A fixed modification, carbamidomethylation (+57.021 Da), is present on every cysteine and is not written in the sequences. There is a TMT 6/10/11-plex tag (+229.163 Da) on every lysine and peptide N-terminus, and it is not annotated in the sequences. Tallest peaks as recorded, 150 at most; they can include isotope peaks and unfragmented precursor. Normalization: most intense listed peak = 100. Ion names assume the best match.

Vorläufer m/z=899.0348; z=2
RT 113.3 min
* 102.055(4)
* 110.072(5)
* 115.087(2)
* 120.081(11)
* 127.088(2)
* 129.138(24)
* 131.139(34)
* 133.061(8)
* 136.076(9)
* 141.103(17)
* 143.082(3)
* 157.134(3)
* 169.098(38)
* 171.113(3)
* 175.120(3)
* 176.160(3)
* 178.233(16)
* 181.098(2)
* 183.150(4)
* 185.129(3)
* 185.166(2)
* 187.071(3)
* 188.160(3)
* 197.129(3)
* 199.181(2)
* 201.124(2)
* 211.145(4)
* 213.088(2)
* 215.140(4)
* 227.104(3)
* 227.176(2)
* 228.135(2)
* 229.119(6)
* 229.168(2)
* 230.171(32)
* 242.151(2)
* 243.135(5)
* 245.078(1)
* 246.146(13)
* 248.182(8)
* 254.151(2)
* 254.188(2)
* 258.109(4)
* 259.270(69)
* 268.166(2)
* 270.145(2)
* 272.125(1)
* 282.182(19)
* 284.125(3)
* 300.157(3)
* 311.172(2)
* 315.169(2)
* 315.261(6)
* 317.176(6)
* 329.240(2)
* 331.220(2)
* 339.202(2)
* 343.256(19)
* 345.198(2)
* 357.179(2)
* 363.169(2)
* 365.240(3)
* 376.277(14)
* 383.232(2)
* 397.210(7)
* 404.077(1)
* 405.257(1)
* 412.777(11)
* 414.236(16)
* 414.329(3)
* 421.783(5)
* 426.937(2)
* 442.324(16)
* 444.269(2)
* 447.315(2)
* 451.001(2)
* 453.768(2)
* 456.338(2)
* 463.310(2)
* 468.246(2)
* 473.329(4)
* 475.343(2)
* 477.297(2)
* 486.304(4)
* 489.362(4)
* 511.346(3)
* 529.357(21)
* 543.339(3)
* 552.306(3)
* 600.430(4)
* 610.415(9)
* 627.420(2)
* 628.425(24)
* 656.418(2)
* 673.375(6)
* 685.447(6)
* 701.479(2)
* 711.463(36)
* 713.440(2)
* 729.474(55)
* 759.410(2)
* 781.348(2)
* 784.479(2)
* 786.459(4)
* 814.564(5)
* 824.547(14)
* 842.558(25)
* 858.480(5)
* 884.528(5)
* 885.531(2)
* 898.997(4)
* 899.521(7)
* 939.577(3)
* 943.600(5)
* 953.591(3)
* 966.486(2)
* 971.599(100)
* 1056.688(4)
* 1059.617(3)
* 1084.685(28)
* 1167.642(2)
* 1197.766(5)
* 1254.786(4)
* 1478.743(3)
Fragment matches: 133.06 y1, 246.15 y2, 414.24 y4, 343.26 b1, 442.32 b2, 529.36 b3, 628.43 b4, 729.47 b5, 842.56 b6, 971.60 b7, 1084.69 b8, 1197.77 b9, 1254.79 b10, 228.14 y2-H2O, 229.12 y2-NH3, 300.16 y3-NH3, 397.21 y4-NH3, 511.35 b3-H2O, 610.42 b4-H2O, 711.46 b5-H2O, 824.55 b6-H2O, 953.59 b7-H2O, 315.26 a1, 414.33 a2, 600.43 a4, 701.48 a5, 814.56 a6, 943.60 a7, 1056.69 a8, 141.10 internal PA-CO, 157.13 internal AL-CO, 169.10 internal PA, 171.11 internal LG, 185.13 internal AL, 187.07 internal GE, 197.13 internal TL-H2O, 199.18 internal LL-CO, 201.12 internal VT, 215.14 internal TL, 227.10 internal EP, 227.18 internal LL, 243.14 internal LE, 282.18 internal PAL, 284.13 internal GEP, 102.06 Imm-E, 230.17 cleaved tag, 129.14 tag reporter, 131.14 tag reporter
Assignment: IVSVTLELLGEPALN - 99%
Modified residues: only the fixed ones
Theoretical neutral mass: 1796.0498 Da
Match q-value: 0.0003
Source protein: Acetoin:2,6-dichlorophenolindophenol oxidoreductase subunit beta (acoB, O34591)
Protein positions: 328-342
Taxon: Bacillus subtilis
Residues the ladder does not order: P12-A13

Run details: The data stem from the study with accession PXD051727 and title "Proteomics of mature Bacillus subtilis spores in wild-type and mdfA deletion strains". Species of origin: Bacillus subtilis PY79. Sample conditions: strain: PY79; material: mature spores; extract: high pH reversed-phase peptide fraction; fraction: 5. Enzyme: trypsin. The data come from Orbitrap Fusion.